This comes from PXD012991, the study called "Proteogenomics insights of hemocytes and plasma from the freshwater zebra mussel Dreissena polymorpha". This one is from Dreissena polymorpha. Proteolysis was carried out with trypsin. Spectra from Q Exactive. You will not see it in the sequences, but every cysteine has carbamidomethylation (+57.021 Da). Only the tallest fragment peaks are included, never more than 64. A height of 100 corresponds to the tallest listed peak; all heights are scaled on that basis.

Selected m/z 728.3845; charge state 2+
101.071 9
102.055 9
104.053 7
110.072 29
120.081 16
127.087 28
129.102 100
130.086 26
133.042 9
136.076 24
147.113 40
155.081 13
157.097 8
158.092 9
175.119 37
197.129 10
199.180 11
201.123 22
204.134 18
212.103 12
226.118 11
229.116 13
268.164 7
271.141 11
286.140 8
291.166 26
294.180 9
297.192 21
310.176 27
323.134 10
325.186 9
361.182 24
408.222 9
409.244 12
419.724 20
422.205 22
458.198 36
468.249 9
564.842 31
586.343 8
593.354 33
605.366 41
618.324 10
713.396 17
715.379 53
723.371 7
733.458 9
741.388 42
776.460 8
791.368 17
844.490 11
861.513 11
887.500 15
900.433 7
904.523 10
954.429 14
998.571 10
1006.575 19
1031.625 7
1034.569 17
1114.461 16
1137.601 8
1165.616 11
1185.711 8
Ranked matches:
  EGRN[Deamidated]GILPPVMSGK [secure]
Mods: deamidation on N4 | Elemental formula: C62H106N18O20S | Error: -0.5 ppm | Matched intensity: 42% | Protein: GH16 domain-containing protein (DPMN_188878, A0A9D4DRI8) | Location: 237-250 | Order not shown by the fragments: E1-N4, G5-L7
Annotation:
101.071 9 none
102.055 9 a1+
104.053 7 imm M
110.072 29 none
120.081 16 none
127.087 28 none
129.102 100 y1-H2O+
130.086 26 y1-NH3+
133.042 9 none
136.076 24 none
147.113 40 y1+
155.081 13 none
157.097 8 none
158.092 9 none
175.119 37 none
197.129 10 none
199.180 11 none
201.123 22 none
204.134 18 y2+
212.103 12 none
226.118 11 none
229.116 13 none
268.164 7 none
271.141 11 none
286.140 8 internal N[Deamidated]GI
291.166 26 y3+
294.180 9 internal PPV
297.192 21 none
310.176 27 none
323.134 10 none
325.186 9 none
361.182 24 none
408.222 9 none
409.244 12 none
419.724 20 b8++
422.205 22 y4+
458.198 36 b4+
468.249 9 b9++
564.842 31 none
586.343 8 none
593.354 33 none
605.366 41 none
618.324 10 y6+
713.396 17 a7+
715.379 53 y7+
723.371 7 b7-H2O+
733.458 9 none
741.388 42 b7+
776.460 8 none
791.368 17 none
844.490 11 none
861.513 11 none
887.500 15 none
900.433 7 none
904.523 10 none
954.429 14 none
998.571 10 y10+
1006.575 19 none
1031.625 7 none
1034.569 17 b10+
1114.461 16 none
1137.601 8 none
1165.616 11 none
1185.711 8 none